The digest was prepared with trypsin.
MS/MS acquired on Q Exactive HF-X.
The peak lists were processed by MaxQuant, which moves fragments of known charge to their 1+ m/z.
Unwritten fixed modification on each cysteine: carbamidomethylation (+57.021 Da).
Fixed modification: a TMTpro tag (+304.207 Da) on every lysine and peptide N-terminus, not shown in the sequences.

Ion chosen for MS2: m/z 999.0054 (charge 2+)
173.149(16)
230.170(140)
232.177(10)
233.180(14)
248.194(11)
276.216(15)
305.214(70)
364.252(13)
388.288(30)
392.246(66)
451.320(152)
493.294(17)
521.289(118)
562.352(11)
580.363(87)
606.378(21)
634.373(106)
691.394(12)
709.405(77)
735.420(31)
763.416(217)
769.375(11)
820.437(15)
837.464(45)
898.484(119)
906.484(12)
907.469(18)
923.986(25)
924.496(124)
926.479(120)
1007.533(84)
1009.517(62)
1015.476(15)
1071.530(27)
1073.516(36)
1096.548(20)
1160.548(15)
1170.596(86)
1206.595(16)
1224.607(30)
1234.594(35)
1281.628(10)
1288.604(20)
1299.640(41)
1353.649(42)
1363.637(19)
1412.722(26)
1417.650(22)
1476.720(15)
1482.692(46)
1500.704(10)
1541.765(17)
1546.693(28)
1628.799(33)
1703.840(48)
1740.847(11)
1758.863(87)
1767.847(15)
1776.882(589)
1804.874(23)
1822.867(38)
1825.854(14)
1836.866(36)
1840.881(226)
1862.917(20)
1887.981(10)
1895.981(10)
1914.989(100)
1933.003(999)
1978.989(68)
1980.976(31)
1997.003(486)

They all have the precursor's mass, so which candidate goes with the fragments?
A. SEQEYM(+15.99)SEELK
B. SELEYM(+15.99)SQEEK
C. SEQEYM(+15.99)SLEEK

The answer is SELEYM(+15.99)SQEEK, option B.

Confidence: firm
Fragment assignments: 305.214 cleaved tag, 364.252 a1, 392.246 b1, 451.320 y1, 493.294 a2, 521.289 b2, 562.352 y2-H2O, 580.363 y2, 606.378 a3, 634.373 b3, 691.394 y3-H2O, 709.405 y3, 735.420 a4, 763.416 b4, 820.437 y4-NH3, 837.464 y4, 898.484 a5, 906.484 y5-H2O, 907.469 y5-NH3, 924.496 y5, 926.479 b5, 1007.533 y6-CH4SO, 1009.517 b6-CH4SO, 1071.530 y6, 1073.516 b6, 1096.548 b7-CH4SO, 1160.548 b7, 1170.596 y7-CH4SO, 1224.607 b8-CH4SO, 1234.594 y7, 1288.604 b8, 1299.640 y8-CH4SO, 1353.649 b9-CH4SO, 1363.637 y8, 1412.722 y9-CH4SO, 1417.650 b9, 1476.720 y9, 1482.692 b10-CH4SO, 1541.765 y10-CH4SO, 1546.693 b10, 1997.003 precursor